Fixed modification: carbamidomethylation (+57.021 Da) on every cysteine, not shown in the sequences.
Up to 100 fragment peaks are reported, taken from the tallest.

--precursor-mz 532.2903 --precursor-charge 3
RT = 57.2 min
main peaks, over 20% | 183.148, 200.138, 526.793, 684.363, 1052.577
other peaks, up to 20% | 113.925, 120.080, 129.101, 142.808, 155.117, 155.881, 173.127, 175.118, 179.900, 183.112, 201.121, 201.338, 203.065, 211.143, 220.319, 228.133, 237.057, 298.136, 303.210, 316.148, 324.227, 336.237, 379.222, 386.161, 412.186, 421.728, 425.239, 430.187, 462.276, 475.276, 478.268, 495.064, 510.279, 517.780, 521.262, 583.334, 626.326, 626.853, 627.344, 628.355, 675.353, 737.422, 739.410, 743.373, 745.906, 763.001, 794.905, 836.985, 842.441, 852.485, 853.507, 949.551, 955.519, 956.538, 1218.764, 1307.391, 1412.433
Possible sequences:
1. NLDSLPLVDTHSKR: very strong, 99%
Mods: none | Calculated monoisotopic mass: 1593.8475 Da | Precursor error: +1.0 ppm | Explained intensity: 78% | Source protein: Vimentin (VIM, P08670) | Organism: Homo sapiens | Measured neutral mass: 1593.849 Da
Ions assigned: y1 = 175.118, y2 = 303.210, y5 = 628.355, y6 = 743.373, y7 = 842.441, y7++ = 421.728, y8 = 955.519, y8++ = 478.268, y9 = 1052.577, y9++ = 526.793, y10++ = 583.334, y11++ = 626.853, y12++ = 684.363, b2 = 228.133, b4 = 430.187, b8 = 852.485, y4-NH3 = 510.279, y9-H2O++ = 517.780, y12-H2O++ = 675.353, b4-H2O = 412.186, a2 = 200.138, SL-CO internal = 173.127, SL-H2O internal = 183.112, LP-CO internal = 183.148, SL internal = 201.121, DS internal = 203.065, LP internal = 211.143, LDS-H2O internal = 298.136, LDS internal = 316.148, LPL internal = 324.227, PLVD internal = 425.239

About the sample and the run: Species: Homo sapiens. Fragmentation mode: HCD.